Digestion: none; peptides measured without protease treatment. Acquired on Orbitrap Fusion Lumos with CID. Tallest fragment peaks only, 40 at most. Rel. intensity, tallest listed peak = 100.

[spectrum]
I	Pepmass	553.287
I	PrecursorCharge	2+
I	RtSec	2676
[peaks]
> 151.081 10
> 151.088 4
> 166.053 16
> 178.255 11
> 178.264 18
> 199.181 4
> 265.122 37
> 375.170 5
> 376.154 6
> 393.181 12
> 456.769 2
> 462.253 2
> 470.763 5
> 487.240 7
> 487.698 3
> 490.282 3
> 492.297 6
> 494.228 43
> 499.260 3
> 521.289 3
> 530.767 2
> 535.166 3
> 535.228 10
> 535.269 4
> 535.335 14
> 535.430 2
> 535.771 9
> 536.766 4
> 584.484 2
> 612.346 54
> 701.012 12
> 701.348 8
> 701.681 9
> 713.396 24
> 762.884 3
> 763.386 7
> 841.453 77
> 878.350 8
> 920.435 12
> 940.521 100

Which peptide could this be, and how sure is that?
* RLDNITQVM(ox): almost certain, 99%

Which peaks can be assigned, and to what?
166.053	y1
265.122	y2
375.170	y3-18
376.154	y3-17
393.181	y3
462.253	b8-17(2+)
470.763	b8(2+)
494.228	y4
499.260	b4
521.289	precursor-64(2+)
612.346	b5
713.396	b6
841.453	b7
940.521	b8

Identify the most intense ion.
Ion: b8. m/z: 940.521. Corresponds to the first 8 residues (RLDNITQV), charge 1+.